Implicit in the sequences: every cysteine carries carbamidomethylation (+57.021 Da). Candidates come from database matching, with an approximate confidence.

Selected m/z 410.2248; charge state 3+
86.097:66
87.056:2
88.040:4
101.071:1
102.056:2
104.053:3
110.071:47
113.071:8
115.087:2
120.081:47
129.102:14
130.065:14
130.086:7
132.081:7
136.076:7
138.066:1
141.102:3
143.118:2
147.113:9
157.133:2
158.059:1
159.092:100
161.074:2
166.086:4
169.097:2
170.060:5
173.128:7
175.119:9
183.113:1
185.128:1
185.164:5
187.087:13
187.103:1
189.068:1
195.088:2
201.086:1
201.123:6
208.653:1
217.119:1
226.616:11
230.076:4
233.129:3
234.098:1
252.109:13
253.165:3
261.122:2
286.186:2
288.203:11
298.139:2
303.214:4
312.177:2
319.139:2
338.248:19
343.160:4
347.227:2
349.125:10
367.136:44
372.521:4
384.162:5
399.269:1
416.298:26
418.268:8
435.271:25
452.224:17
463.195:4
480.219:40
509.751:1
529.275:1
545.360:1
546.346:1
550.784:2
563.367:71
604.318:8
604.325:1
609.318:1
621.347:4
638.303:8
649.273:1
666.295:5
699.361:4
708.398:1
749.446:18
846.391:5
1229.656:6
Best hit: HNDIWFIRK
Posterior probability: 99%
Modifications: none
Molecular formula: C58H85N17O13
Calculated mass: 1227.6513 Da
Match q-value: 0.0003
Taxon: Nematostella vectensis
Neutral mass: 1227.653 Da
Order not shown by the fragments: H1-N2
Assignments: [(159.09, "immonium W"), (563.37, "y4"), (86.10, "immonium L/I"), (120.08, "immonium F"), (110.07, "immonium H"), (367.14, "b3"), (480.22, "b4"), (416.30, "y3"), (749.45, "y5"), (452.22, "a4"), (129.10, "y1-H2O"), (252.11, "b2"), (349.13, "b3-H2O"), (147.11, "y1"), (638.30, "a5"), (130.09, "y1-NH3"), (666.30, "b5"), (303.21, "y2"), (88.04, "immonium D"), (230.08, "int. ND"), (463.20, "b4-NH3"), (343.16, "int. NDI"), (87.06, "immonium N"), (286.19, "y2-NH3"), (545.36, "y4-H2O"), (546.35, "y4-NH3"), (399.27, "y3-NH3"), (649.27, "b5-NH3"), (234.10, "b2-H2O"), (208.65, "y3²⁺")]

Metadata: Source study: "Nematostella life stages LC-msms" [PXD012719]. Sample from Nematostella vectensis. Protease for the digest: trypsin. Analysis was carried out on Q Exactive. The peak lists were processed by MaxQuant, which moves fragments of known charge to their 1+ m/z.